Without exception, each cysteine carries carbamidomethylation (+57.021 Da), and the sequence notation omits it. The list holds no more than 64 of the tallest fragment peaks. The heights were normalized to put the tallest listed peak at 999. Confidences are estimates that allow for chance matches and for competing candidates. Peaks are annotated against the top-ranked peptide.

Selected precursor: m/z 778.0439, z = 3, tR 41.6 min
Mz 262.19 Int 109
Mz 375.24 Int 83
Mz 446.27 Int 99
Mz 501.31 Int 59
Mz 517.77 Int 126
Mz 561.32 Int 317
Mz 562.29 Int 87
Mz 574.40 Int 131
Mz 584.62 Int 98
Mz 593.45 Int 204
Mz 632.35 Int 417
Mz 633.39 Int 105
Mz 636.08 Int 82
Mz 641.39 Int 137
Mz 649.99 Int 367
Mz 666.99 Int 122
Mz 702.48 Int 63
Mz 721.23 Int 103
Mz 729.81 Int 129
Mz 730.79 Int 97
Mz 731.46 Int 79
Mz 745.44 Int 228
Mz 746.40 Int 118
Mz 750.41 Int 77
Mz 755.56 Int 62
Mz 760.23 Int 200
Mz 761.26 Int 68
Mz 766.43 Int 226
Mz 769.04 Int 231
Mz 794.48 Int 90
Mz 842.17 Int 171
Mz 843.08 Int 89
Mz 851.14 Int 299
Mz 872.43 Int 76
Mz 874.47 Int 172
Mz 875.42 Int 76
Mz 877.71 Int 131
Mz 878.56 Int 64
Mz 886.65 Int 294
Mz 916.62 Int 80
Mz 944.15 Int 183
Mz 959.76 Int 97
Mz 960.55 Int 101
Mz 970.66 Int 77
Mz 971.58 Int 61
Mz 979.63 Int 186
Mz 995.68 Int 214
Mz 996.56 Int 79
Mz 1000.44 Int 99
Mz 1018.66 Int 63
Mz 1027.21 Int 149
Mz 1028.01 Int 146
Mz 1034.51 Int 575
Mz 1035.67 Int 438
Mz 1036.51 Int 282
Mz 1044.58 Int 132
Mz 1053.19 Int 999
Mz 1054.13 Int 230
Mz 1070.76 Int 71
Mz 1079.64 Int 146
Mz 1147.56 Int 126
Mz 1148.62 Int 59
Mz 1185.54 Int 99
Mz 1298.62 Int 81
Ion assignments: {"y(2)": 262.19, "y(3)": 375.24, "y(4)": 446.27, "b(5)": 501.31, "y(9)^2": 517.77, "y(5)": 561.32, "y(5) isotope": 562.29, "y(10)^2": 574.40, "b(12)^2": 593.45, "y(6)": 632.35, "y(6) isotope": 633.39, "b(13)^2": 649.99, "y(12)^2": 666.99, "b(14)^2": 729.81, "y(7)": 745.44, "y(7) isotope": 746.40, "b(15)^2": 794.48, "b(16)^2": 851.14, "b(8)": 872.43, "y(8)": 874.47, "y(8) isotope": 875.42, "b(17)^2": 886.65, "y(17)^2": 916.62, "b(18)^2": 944.15, "b(19)-H2O^2": 970.66, "b(19)^2": 979.63, "y(19)^2": 995.68, "b(10)": 1000.44, "b(20)-H2O^2": 1027.21, "y(9)": 1034.51, "y(9) isotope": 1035.67, "y(20)^2": 1053.19, "b(21)^2": 1079.64, "y(10)": 1147.56, "y(10) isotope": 1148.62, "b(12)": 1185.54, "b(13)": 1298.62}
Candidates:
- NLDASKENGAGQICELADALSR [0.99]
Intensity explained: 69%
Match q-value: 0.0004
Residues the ladder does not order: N1-L2, A4-S5, K6-N8, G9-A10, G11-Q12

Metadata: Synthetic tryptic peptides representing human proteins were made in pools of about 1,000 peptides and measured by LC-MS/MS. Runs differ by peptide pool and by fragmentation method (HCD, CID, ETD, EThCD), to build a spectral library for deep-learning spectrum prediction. Conditions of this sample: run type: standard; material: synthetic tryptic peptide pool. The peptide ions were fragmented by CID; the mass spectrometer was Orbitrap Fusion ETD. Fragments were measured at unit resolution, so match them within 0.5 m/z. The peptides are synthetic standards.